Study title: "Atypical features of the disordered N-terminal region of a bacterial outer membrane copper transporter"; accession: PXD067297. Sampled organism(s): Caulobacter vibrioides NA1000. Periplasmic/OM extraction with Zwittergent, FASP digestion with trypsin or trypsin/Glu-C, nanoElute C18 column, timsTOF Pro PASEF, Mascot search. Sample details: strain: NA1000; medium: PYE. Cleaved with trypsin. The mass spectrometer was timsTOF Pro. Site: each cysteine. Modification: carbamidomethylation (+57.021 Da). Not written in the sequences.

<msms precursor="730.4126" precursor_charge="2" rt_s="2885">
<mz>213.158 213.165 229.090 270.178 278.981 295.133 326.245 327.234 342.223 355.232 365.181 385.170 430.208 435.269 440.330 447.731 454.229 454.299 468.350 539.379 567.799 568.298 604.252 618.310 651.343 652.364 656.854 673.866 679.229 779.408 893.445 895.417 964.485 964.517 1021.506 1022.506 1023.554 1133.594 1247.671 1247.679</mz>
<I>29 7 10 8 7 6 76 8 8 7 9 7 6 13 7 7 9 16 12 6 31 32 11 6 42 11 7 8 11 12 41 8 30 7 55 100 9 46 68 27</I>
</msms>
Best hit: LVLIGANQDTLFR (near certain)
Intensity explained: 54% | Backbone bonds with an ion: 9 of 12 | Neutral mass: 1458.811 Da
Ions assigned: 326.25 (b3), 1247.67 (y11), 1021.51 (y9), 651.34 (y5), 893.45 (y7), 568.30 (y10²⁺ 13C), 567.80 (y10²⁺), 964.49 (y8), 213.16 (b2), 435.27 (y3), 779.41 (y6), 673.87 (y12²⁺), 355.23 (internal LIGA)